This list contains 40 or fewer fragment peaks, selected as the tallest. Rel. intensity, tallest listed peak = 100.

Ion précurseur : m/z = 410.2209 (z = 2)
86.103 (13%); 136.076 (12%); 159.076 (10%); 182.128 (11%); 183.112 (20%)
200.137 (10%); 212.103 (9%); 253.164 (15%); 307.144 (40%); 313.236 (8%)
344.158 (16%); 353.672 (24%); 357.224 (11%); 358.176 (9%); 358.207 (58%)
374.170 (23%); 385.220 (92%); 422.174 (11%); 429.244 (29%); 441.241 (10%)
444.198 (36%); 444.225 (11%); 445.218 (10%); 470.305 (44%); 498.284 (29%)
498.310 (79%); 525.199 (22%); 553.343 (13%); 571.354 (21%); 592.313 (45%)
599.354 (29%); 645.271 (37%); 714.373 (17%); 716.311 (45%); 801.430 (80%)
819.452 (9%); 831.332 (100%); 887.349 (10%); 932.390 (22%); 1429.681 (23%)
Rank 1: QVYAPNK [90%]
Mods: none; Molecular formula: C37H58N10O11; Precursor mass error: -1.7 ppm; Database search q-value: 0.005
Labelled peaks: imm Y (136.076); a2 (200.137); y3 (358.207); b3-NH3 (374.170); y4 (429.244); b4-H2O (444.225); y5 (592.313)

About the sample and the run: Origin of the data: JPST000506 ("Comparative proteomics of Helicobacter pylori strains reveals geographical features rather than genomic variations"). Conditions of this sample: organism: Helicobacter pylori. The peptides result from digestion with trypsin.